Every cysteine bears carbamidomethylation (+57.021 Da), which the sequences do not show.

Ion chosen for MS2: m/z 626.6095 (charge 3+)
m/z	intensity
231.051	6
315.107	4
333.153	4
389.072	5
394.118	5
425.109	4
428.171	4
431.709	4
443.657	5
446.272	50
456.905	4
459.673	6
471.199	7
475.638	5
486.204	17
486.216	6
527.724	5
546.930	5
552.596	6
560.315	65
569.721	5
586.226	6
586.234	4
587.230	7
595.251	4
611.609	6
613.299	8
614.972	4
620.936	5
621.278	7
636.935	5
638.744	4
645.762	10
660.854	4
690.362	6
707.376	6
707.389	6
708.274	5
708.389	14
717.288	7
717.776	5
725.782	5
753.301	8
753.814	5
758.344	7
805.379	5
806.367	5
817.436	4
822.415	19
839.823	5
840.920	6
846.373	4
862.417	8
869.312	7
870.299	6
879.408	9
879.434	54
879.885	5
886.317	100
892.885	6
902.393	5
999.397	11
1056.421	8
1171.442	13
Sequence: SNMHWDDIGDFNAISR
ID confidence: very likely
Chemical formula: C80H116N24O27S; Calculated monoisotopic mass: 1876.8162 Da; Error: -5.1 ppm; Cleavages seen: 6 of 15; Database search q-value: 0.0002; Protein: Mannose-1-phosphate guanylyltransferase (NEF87_004241, A0ABY6HZE0); Species: Candidatus Lokiarchaeum
Annotated peaks:
- 886.317: b7
- 560.315: y5
- 879.434: y8
- 446.272: y4
- 822.415: y7
- 1171.442: b10
- 999.397: b8
- 862.417: y8-NH3
- 1056.421: b9
- 707.389: y6
- 690.362: y6-NH3
- 586.226: b10++
- 805.379: y7-NH3
- 443.657: b7++
- 620.936: precursor-NH3+++
- 708.274: b12-NH3++
- 315.107: b3-H2O
- 333.153: internal FNA
- 431.709: y8-NH3++

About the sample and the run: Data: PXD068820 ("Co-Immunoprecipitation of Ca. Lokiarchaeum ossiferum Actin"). Species sampled: Candidatus Lokiarchaeum ossiferum. Conditions of this sample: material: formaldehyde-crosslinked cell lysate; treatment: IgG beads (control); extract: immunoprecipitation, on-bead digest. Digestion enzyme: trypsin. Source instrument: timsTOF HT.